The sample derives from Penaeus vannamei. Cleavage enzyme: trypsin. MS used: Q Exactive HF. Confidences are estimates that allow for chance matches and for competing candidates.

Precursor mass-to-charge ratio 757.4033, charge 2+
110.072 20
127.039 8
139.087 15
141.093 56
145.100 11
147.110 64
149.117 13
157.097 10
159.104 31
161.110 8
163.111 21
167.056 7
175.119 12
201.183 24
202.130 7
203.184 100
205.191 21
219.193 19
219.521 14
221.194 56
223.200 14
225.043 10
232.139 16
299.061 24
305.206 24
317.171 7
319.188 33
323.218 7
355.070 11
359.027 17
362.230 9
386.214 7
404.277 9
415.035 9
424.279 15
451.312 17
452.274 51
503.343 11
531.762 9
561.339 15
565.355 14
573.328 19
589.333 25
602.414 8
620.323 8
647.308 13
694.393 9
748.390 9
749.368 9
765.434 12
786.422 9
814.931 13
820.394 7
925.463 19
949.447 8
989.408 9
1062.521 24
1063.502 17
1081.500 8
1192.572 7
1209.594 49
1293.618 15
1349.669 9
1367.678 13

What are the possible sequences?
{"[+304.2054]-FHC[+57.0215]AENK[+304.2054]": 0.99}

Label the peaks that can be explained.
110.072 → H immonium
424.279 → a1
451.312 → y1
452.274 → b1
531.762 → y6 2+
561.339 → a2
565.355 → y2
589.333 → b2
694.393 → y3
748.390 → prec-H2O 2+
749.368 → b3
765.434 → y4
820.394 → b4
925.463 → y5
949.447 → b5
1062.521 → y6
1063.502 → b6